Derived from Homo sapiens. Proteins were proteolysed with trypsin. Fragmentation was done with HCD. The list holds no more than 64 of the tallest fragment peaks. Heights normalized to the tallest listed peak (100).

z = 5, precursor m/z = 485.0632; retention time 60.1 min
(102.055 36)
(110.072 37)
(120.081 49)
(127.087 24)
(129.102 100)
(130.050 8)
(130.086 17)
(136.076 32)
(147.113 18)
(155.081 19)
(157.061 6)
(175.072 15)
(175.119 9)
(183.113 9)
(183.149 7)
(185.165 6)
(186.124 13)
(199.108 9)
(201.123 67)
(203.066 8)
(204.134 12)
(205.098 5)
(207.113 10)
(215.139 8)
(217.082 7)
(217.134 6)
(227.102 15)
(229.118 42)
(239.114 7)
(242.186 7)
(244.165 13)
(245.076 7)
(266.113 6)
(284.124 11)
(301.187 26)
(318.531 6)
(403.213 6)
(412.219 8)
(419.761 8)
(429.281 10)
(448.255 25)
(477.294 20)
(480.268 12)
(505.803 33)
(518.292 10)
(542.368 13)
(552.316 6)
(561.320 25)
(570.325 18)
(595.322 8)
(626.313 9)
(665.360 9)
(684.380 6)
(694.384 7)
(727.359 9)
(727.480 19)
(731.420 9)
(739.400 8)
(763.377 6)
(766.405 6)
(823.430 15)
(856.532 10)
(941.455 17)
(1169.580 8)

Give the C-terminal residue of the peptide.
K, that is, lysine.

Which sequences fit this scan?
1) VESDLKGPEVDIEGPEGKLKGPK - 0.99

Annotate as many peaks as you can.
129.102 y1-H2O | 201.123 a2 | 229.118 b2 | 102.055 E immonium | 505.803 y10 2+ | 301.187 y3 | 561.320 y11-H2O 2+ | 477.294 y9 2+ | 727.480 y7 | 147.113 y1 | 570.325 y11 2+ | 130.086 y1-NH3 | 244.165 y2 | 542.368 y5 | 284.124 int. GPE | 856.532 y8 | 429.281 y4 | 412.219 int. KGPE | 419.761 y8-H2O 2+ | 266.113 int. GPE-H2O | 318.531 y9 3+ | 684.380 y13 2+

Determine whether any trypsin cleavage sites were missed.
3 altogether: after K6, K18 and K20.